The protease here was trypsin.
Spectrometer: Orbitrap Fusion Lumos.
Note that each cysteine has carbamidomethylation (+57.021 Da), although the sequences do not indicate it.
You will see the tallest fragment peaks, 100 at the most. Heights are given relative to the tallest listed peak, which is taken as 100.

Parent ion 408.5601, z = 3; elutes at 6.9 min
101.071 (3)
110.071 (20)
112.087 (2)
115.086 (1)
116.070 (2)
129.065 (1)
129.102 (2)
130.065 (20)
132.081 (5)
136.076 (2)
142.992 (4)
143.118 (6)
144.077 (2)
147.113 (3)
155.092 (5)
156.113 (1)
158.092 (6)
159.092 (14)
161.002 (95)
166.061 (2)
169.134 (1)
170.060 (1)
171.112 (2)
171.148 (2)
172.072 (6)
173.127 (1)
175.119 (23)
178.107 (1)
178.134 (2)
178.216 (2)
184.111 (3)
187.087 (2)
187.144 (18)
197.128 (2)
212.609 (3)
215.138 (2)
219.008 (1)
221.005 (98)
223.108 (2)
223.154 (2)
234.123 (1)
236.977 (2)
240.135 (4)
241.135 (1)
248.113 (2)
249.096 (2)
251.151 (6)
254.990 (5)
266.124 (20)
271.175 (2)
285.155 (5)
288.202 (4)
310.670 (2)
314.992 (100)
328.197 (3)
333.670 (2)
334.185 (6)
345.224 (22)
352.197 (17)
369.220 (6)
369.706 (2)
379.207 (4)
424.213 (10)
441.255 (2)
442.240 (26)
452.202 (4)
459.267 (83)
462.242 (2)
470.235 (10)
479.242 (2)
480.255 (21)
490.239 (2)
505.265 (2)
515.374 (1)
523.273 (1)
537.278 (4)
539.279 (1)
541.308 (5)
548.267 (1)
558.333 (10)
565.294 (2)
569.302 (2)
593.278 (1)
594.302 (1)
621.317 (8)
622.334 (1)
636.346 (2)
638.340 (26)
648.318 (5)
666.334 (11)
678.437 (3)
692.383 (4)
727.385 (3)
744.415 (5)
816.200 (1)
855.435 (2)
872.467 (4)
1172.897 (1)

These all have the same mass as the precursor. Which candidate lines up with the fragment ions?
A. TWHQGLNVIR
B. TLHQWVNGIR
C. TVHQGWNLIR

Select B (TLHQWVNGIR).

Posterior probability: 99%
Peak assignments:
175.119  y(1)
288.202  y(2)
345.224  y(3)
459.267  y(4)
558.333  y(5)
744.415  y(6)
872.467  y(7)
505.265  y(8)++
215.138  b(2)
352.197  b(3)
480.255  b(4)
666.334  b(5)
333.670  b(5)++
158.092  y(1)-NH3
271.175  y(2)-NH3
328.197  y(3)-NH3
441.255  y(4)-H2O
442.240  y(4)-NH3
541.308  y(5)-NH3
727.385  y(6)-NH3
197.128  b(2)-H2O
334.185  b(3)-H2O
462.242  b(4)-H2O
648.318  b(5)-H2O
187.144  a(2)
638.340  a(5)
285.155  NGI internal
379.207  LHQ internal
452.202  HQW internal
101.071  imm(Q)
110.071  imm(H)
112.087  imm(R-NH3)
159.092  imm(W)